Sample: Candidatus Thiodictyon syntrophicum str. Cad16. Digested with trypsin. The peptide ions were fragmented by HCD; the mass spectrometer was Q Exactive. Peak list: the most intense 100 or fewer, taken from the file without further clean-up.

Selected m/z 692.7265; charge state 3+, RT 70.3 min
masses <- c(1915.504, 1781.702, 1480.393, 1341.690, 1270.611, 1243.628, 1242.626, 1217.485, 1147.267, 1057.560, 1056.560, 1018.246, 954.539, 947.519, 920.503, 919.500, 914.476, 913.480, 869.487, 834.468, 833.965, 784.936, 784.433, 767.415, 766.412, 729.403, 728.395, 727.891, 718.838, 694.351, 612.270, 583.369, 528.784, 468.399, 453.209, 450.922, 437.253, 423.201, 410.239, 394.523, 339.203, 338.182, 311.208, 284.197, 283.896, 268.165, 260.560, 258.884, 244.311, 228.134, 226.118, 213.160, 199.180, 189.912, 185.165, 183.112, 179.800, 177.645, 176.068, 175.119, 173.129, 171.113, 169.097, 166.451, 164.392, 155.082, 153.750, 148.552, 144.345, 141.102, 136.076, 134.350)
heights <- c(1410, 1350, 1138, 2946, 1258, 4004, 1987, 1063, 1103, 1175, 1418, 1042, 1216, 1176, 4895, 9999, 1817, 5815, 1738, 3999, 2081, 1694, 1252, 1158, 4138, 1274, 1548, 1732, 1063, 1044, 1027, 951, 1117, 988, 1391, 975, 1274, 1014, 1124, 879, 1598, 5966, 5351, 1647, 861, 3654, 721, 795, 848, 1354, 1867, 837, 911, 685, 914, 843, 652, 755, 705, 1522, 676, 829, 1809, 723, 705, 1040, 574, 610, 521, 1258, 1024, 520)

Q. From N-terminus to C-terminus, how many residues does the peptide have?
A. It has 20 residues.

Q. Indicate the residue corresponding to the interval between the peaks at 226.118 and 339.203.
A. For a gap of 113.085, the match is leucine or isoleucine (L/I), with residue mass 113.084.

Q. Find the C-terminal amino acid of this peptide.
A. Arginine (R)

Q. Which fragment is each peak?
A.
175.119  y1
437.253  y3
919.500  y8
1056.560  y9
528.784  y9++
1242.626  y11
1341.690  y12
727.891  y13++
784.433  y14++
833.965  y15++
869.487  y16++
954.539  y18++
169.097  b2
226.118  b3
339.203  b4
410.239  b5
141.102  a2
311.208  a4
268.165  PGL internal
284.197  LAV internal
423.201  VGEH internal
136.076  Y immonium
728.395  y13++ isotope
784.936  y14++ isotope
834.468  y15++ isotope
920.503  y8 isotope
1057.560  y9 isotope

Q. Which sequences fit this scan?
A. APGLAVILVGEHPASQVYVR
Estimated confidence: 0.99